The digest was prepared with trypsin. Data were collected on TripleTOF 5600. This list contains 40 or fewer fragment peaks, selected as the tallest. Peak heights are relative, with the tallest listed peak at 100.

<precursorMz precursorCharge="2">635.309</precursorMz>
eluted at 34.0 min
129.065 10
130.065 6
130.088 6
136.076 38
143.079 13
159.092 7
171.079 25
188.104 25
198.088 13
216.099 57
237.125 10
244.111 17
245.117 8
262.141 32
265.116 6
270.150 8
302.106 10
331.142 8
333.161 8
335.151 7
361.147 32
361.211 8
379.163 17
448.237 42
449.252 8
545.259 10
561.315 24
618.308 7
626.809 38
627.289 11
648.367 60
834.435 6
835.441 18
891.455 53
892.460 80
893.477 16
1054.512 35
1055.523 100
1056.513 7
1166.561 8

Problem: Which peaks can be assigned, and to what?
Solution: 262.141 -> y(2) | 361.211 -> y(3) | 448.237 -> y(4) | 561.315 -> y(5) | 648.367 -> y(6) | 834.435 -> y(7) | 891.455 -> y(8) | 1054.512 -> y(9) | 216.099 -> b(2) | 379.163 -> b(3) | 130.088 -> y(1)-NH3 | 245.117 -> y(2)-NH3 | 198.088 -> b(2)-H2O | 361.147 -> b(3)-H2O | 188.104 -> a(2) | 244.111 -> int. GW | 331.142 -> int. GWS | 136.076 -> imm(Y) | 159.092 -> imm(W)

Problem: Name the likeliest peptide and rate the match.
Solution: NTYGWSISVDK
Probability: 99%